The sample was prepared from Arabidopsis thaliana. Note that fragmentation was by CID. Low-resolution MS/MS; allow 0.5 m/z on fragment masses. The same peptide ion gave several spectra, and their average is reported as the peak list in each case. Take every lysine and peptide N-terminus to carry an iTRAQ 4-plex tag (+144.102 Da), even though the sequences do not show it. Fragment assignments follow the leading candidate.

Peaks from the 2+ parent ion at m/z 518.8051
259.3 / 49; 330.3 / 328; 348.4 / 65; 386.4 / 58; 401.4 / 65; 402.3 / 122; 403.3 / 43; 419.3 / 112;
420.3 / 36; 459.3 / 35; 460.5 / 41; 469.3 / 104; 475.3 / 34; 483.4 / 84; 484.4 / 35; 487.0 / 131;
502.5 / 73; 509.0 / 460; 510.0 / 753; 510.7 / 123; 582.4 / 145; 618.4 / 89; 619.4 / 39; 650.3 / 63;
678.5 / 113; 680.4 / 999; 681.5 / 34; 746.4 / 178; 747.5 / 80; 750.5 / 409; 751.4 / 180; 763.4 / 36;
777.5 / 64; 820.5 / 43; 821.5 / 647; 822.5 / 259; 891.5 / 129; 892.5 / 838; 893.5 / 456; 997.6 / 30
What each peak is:
  419.3 y(2) +QK
  582.4 y(3) +Y
  750.5 y(5) +AP
  821.5 y(6) +A
  618.4 b(5)
  746.4 b(6) +Q
  401.4 y(2)-H2O
  402.3 y(2)-NH3
  259.3 a(2)
  330.3 a(3)
  510.0 precursor-H2O²⁺
  403.3 y(2)-NH3+i
  420.3 y(2)+i
  619.4 b(5)+i
  747.5 b(6)+i
  751.4 y(5)+i
  822.5 y(6)+i
Shortlist:
- AAAPYQK | 0.95
Chemical formula: C42[13C]6H77N11[15N]2O12 | Monoisotopic mass: 1035.5957 Da | Intensity explained: 47% | Protein: Magnesium-chelatase subunit ChlD, chloroplastic (CHLD, Q9SJE1) | Location: 520-526 | Protein's organism: Arabidopsis thaliana | Stretches of unproven order: A3-P4